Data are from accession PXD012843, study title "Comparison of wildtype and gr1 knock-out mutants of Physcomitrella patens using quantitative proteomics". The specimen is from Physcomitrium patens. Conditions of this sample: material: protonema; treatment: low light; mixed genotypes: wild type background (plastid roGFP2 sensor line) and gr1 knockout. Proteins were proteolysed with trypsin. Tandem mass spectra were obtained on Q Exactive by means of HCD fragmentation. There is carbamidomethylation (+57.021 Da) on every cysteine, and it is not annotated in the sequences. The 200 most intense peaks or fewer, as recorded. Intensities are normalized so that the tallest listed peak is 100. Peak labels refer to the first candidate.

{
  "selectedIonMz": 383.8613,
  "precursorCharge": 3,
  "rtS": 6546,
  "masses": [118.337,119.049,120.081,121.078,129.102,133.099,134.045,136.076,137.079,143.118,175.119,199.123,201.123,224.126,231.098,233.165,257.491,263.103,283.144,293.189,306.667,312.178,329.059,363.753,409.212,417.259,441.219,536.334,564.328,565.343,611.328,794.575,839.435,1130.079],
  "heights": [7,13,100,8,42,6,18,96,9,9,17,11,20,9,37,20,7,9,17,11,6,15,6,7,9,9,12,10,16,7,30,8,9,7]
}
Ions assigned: 175.12 [y1 +R] | 312.18 [y2 +H] | 441.22 [y3 +E] | 611.33 [y5 +GI] | 839.44 [y7 +DL] | 283.14 [a2] | 263.10 [internal FD] | 120.08 [imm F] | 136.08 [imm Y] | 137.08 [imm Y 13C]
Proposed peptide: YFDLGIEHR
Probability correct: 98%
Also possible: -
Modifications: none
Chemical formula: C53H76N14O15
Error: +0.5 ppm
Share of listed intensity explained: 51%
Backbone bonds with an ion: 5 of 8
From protein: Isocitrate dehydrogenase [NADP] (LOC112287777, A9TJK1)
Location: 43-51
Taxon: Physcomitrium patens
Precursor neutral mass: 1148.562 Da
Residues the ladder does not order: Y1-F2, D3-L4, G5-I6